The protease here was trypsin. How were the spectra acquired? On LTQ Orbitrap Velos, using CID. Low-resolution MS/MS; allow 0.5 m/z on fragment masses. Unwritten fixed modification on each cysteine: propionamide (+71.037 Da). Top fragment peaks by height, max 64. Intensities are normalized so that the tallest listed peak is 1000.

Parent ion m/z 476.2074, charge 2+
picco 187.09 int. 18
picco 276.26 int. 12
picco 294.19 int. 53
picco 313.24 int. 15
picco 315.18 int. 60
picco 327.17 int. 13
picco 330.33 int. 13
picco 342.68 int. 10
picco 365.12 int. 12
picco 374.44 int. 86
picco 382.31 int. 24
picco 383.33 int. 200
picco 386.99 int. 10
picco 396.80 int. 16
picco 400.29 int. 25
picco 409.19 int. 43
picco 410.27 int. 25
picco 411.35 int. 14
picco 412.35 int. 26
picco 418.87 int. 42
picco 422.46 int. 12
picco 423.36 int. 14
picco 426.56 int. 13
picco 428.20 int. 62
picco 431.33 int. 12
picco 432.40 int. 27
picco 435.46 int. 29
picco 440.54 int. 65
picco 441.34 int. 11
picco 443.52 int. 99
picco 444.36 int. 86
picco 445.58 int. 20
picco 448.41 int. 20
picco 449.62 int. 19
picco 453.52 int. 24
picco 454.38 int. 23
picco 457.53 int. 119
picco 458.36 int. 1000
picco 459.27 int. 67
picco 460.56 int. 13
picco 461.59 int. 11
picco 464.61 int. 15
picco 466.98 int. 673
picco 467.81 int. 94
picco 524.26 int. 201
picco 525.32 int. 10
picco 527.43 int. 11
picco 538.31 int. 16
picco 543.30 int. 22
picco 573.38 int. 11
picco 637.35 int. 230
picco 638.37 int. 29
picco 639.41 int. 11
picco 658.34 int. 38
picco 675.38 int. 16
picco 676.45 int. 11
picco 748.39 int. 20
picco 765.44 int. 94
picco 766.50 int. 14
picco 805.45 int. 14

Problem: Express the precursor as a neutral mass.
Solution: 950.400 Da [(m/z − 1.00728) × 2].

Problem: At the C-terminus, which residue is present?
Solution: K (lysine).

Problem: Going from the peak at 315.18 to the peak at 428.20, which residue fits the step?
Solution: The interval measures 113.02 and matches leucine or isoleucine (L/I), residue mass 113.08.

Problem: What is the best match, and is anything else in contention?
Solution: ADQIDDM[Oxidation]K (prob. 99%)

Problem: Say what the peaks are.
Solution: {"y2": 294.19, "b3": 315.18, "y6-H2O^2+": 374.44, "y6^2+": 383.33, "a4": 400.29, "y3": 409.19, "b4": 428.20, "precursor-H2O^2+": 466.98, "y4": 524.26, "b5": 543.30, "y5": 637.35, "y5 M+1": 638.37, "b6": 658.34, "y6-NH3": 748.39, "y6": 765.44, "y6 M+1": 766.50}

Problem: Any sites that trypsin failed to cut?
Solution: No, none.

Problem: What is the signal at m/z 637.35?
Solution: Identity of m/z 637.35: y5 - the last 5 residues (IDDMK), charge 1+.

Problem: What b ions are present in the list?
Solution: b3, b4, b5 and b6.

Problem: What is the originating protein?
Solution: Amidohydrolase (CD630_28410, Q183S9), residues 377 to 384.